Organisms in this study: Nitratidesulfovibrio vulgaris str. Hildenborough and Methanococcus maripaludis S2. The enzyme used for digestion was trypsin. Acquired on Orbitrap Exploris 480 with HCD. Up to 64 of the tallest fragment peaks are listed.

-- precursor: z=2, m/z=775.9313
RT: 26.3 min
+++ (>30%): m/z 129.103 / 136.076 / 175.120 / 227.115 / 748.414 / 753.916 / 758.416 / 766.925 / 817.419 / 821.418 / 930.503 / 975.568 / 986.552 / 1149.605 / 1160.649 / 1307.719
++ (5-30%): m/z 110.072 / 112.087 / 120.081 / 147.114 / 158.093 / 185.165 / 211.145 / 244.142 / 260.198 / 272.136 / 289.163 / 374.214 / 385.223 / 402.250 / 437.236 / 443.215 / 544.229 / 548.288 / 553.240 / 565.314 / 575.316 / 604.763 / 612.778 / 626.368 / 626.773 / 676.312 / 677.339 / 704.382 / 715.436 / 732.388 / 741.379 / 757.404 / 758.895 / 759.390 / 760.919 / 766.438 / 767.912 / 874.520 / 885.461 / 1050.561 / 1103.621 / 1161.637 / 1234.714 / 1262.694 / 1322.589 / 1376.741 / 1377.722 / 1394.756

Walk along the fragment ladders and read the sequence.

In neutral form, the 2+ precursor at m/z 775.9313 has a mass of 1549.848 Da.

Reading the y ions from the C-terminus, with water plus a proton (19.018) as the start:
y1 175.120: +156.102 = R
y? 289.163: +114.043 = maybe N, or G + G
y? 402.250: +113.087 = L/I
y? 565.314: +163.064 = Y
y? 874.520: +309.206 = an unassigned stretch
y? 975.568: +101.048 = T
y? 1103.621: +128.053 = Q
y? 1160.649: +57.028 = G
y? 1307.719: +147.070 = F
From: last y ion; to: whole peptide (MH+); difference: 243.14 = possibly D + K, or R + S

Stepping through the b ions from the N-terminus, beginning from a proton (1.007):
b2 244.142: +243.135 = possibly D + K, or R + S
b? 677.339: +433.197 = an unassigned stretch
b? 986.552: +309.213 = an unassigned stretch
b? 1149.605: +163.053 = Y
b? 1262.694: +113.089 = L/I
b? 1376.741: +114.047 = maybe N, or G + G
Remaining mass between the last b ion and MH+ - H2O: 156.10 = R

Sequence with mass gaps: [243.135 Da]FGQT[309.213 Da]YL[114.047 Da]R. Read L as L or I.

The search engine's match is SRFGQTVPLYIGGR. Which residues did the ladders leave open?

- SR: calculated 243.133, observed 243.135
- VPL: calculated 309.205, observed 309.213
- GG: calculated 114.043, observed 114.047
Peptide mass: 1549.837 Da (calculated).

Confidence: very strong
Peaks accounted for:
- 112.09: Imm-R-NH3
- 120.08: Imm-F
- 136.08: Imm-Y
- 158.09: y1-NH3
- 175.12: y1
- 211.15: PL internal
- 227.12: b2-NH3
- 244.14: b2
- 272.14: y3-NH3
- 289.16: y3
- 385.22: y4-NH3
- 402.25: y4
- 437.24: b8 2+
- 548.29: y5-NH3
- 565.31: y5
- 575.32: b10 2+
- 677.34: b6
- 758.42: y7-NH3
- 759.39: b7-NH3
- 766.93: p-H2O 2+
- 874.52: y8
- 975.57: y9
- 986.55: b9
- 1103.62: y10
- 1149.61: b10
- 1160.65: y11
- 1262.69: b11
- 1307.72: y12
- 1376.74: b13